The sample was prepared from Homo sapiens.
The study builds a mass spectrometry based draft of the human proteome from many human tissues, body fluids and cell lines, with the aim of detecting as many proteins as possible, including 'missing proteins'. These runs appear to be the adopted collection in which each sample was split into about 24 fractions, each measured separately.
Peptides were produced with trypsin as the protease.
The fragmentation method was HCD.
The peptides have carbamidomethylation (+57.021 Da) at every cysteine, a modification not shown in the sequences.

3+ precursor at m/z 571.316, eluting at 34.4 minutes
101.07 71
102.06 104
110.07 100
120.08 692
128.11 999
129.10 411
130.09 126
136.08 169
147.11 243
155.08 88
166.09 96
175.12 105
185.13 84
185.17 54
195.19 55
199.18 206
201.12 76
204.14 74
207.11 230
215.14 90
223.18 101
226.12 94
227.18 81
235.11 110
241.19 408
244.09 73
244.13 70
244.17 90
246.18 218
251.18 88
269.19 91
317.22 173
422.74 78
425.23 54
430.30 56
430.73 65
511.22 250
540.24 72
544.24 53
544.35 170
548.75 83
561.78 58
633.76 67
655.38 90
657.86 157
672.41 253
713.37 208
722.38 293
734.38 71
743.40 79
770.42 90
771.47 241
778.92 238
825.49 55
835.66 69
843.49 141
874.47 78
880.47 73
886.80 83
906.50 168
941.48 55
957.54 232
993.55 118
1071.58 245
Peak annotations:
| m/z | ion |
|---|---|
| 147.11 | y1 |
| 246.18 | y2 |
| 317.22 | y3 |
| 430.30 | y4 |
| 544.35 | y5 |
| 672.41 | y6 |
| 771.47 | y7 |
| 957.54 | y9 |
| 1071.58 | y10 |
| 657.86 | y12^2 |
| 722.38 | y13^2 |
| 778.92 | y14^2 |
| 269.19 | b2 |
| 129.10 | y1-H2O |
| 130.09 | y1-NH3 |
| 655.38 | y6-NH3 |
| 713.37 | y13-H2O^2 |
| 770.42 | y14-NH3^2 |
| 251.18 | b2-H2O |
| 128.11 | a1 |
| 241.19 | a2 |
| 185.13 | internal LA |
| 244.13 | internal DK |
| 101.07 | Imm-Q |
| 102.06 | Imm-E |
Possible identities:
  [+42.0106]-LLEDKNGEVQNLAVK (confidence 99%)
Neutral mass: 1710.926 Da; Order not shown by the fragments: D4-K5, G7-E8